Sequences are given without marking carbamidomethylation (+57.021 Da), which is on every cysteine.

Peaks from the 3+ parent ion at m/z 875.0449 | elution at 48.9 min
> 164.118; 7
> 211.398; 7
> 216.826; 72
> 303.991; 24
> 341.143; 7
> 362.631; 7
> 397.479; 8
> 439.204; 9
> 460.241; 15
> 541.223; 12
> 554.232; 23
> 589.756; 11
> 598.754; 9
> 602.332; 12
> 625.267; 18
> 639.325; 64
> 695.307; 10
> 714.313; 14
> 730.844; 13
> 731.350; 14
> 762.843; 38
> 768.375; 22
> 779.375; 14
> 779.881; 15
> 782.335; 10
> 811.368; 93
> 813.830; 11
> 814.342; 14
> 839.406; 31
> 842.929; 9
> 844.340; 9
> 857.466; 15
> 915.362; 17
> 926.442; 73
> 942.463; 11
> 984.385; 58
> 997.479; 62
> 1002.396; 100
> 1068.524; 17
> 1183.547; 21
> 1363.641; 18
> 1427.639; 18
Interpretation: DSTAACHTASPPPM(ox)DAASAEPYGFR
Match confidence: 0.99
Close rivals: none
Chemical formula: C110H163N31O40S2
Calculated mass: 2622.1115 Da
Share of listed intensity explained: 76%
Backbone bonds with an ion: 12 of 24
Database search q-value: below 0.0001
Precursor neutral mass: 2622.113 Da
Ions assigned: 439.204 [internal PPPM(ox)], 541.223 [b11-H2O++], 554.232 [internal PPPM(ox)D], 589.756 [b12-H2O++], 598.754 [b12++], 625.267 [internal PPPM(ox)DA], 639.325 [y5], 714.313 [y13++], 730.844 [y14-CH4SO++], 731.350 [y14-CH4SO++ M+1], 762.843 [y14++], 768.375 [y6], 779.375 [y15-CH4SO++], 779.881 [y15-CH4SO++ M+1], 811.368 [y15++], 813.830 [b16++], 839.406 [y7], 844.340 [b8], 915.362 [b9], 926.442 [y8], 984.385 [b10-H2O], 997.479 [y9], 1002.396 [b10], 1068.524 [y10], 1183.547 [y11], 1427.639 [y13]

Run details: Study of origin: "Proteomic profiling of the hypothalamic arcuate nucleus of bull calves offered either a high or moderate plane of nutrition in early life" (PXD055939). This one is from Bos taurus. Protease for the digest: trypsin. Run on Q Exactive HF, fragmented with HCD.